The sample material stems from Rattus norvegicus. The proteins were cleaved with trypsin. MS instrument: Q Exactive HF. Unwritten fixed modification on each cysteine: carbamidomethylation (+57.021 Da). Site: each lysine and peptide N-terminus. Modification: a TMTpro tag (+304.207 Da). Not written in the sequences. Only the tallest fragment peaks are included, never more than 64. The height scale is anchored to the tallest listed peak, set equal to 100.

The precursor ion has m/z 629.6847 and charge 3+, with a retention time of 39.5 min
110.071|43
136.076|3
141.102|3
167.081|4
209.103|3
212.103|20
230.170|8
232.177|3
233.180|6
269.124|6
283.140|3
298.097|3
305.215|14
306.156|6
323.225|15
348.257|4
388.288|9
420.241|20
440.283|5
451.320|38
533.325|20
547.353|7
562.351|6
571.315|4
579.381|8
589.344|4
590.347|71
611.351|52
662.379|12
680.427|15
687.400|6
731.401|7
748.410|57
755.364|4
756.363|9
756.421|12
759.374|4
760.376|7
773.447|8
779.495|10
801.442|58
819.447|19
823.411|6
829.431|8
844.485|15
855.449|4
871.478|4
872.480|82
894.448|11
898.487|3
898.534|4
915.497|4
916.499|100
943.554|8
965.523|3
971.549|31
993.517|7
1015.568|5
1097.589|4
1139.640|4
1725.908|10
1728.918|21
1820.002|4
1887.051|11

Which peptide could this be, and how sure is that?
DLGPNAVPAHCK (99%)

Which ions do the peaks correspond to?
y1 451.32; y2 611.35; y3 748.41; y4 819.45; y5 916.50; y6 1015.57; b1 420.24; b2 533.33; b3 590.35; b4 687.40; b5 801.44; b6 872.48; b7 971.55; b9 1139.64; b6-NH3 855.45; a3 562.35; a5 773.45; a6 844.49; a7 943.55; precursor 1887.05; AH internal 209.10; PN internal 212.10; GPN internal 269.12; PNA internal 283.14; HC internal 298.10; PAH internal 306.16; H immonium 110.07; cleaved tag 305.22

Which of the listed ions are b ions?
b1, b2, b3, b4, b5, b6, b7 and b9.